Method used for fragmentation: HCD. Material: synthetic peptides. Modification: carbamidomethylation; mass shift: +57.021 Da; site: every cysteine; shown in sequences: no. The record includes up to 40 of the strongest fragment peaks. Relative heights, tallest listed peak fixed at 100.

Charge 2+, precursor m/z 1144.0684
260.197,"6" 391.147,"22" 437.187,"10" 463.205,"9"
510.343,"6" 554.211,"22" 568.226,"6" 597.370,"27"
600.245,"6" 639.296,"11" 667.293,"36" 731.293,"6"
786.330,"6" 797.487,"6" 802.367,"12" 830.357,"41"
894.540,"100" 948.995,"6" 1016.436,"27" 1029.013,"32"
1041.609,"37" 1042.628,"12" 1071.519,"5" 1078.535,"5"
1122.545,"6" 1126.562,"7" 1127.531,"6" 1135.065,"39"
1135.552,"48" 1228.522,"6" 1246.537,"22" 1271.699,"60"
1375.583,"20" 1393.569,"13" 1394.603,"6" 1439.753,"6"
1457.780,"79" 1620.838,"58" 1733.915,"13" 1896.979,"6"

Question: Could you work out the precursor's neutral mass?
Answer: With 1.00728 as the proton mass, (m/z − 1.00728) × 2 = 2286.122 Da.

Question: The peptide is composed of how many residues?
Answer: 18 residues in total.

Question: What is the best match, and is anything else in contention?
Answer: {"MVCYLYWETFPSISHLLK": 0.99}

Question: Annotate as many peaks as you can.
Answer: 260.20 -> y2 | 510.34 -> y4 | 597.37 -> y5 | 797.49 -> y7 | 894.54 -> y8 | 1041.61 -> y9 | 1271.70 -> y11 | 1457.78 -> y12 | 1620.84 -> y13 | 1733.92 -> y14 | 1896.98 -> y15 | 949.00 -> y15²⁺ | 1029.01 -> y16²⁺ | 1078.54 -> y17²⁺ | 391.15 -> b3 | 554.21 -> b4 | 667.29 -> b5 | 830.36 -> b6 | 1016.44 -> b7 | 1246.54 -> b9 | 1439.75 -> y12-H2O | 1228.52 -> b9-H2O | 1375.58 -> b10-H2O | 639.30 -> a5 | 802.37 -> a6 | 1135.07 -> parent-H2O²⁺ | 1135.55 -> parent-NH3²⁺ | 437.19 -> int(CYL) | 600.25 -> int(CYLY)

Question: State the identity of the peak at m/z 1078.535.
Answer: That's y17²⁺ at m/z 1078.535, in other words the last 17 residues (VCYLYWETFPSISHLLK), charge 2+.

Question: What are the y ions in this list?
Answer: y2, y4, y5, y7, y8, y9, y11, y12, y13, y14, y15, y16 and y17.

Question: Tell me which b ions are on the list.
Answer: b3, b4, b5, b6, b7 and b9.